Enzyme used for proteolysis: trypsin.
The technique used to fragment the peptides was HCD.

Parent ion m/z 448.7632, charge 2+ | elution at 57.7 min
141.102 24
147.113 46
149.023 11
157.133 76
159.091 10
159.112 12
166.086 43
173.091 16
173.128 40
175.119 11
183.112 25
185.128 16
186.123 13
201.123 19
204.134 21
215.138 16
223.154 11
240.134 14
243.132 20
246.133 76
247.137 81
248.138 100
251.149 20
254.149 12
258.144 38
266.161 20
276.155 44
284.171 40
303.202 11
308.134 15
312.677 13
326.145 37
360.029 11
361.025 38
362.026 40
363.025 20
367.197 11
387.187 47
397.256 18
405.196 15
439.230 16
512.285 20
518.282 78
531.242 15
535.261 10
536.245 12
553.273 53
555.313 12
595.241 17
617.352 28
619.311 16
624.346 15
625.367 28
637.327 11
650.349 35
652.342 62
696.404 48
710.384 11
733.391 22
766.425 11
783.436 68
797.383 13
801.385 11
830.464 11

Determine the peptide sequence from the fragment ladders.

Precursor m/z = 448.7632, charge = 2+, neutral mass = 895.512 Da.

Here is the y series, read from the C-terminus and starting from water plus a proton (19.018):
y1 147.113: +128.095 = K
y2 284.171: +137.058 = H
y3 397.256: +113.085 = L/I
y4 512.285: +115.029 = D
y5 625.367: +113.082 = L/I
y6 696.404: +71.037 = A
y7 783.436: +87.032 = S
The gap from the last y ion to the whole peptide (MH+) is 113.08, which corresponds to L/I

The spectrum is assigned to LSALDLHK, calculated mass 895.513 Da. The steps do not tell L from I, so the letters chosen there are not shown by the ladders.

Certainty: near certain, 99%
Assigned peaks: {"147.113": "y1", "284.171": "y2", "397.256": "y3", "512.285": "y4", "625.367": "y5", "696.404": "y6", "783.436": "y7", "201.123": "b2", "266.161": "y2-18", "183.112": "b2-18", "254.149": "b3-18", "173.128": "a2", "387.187": "internal SALD"}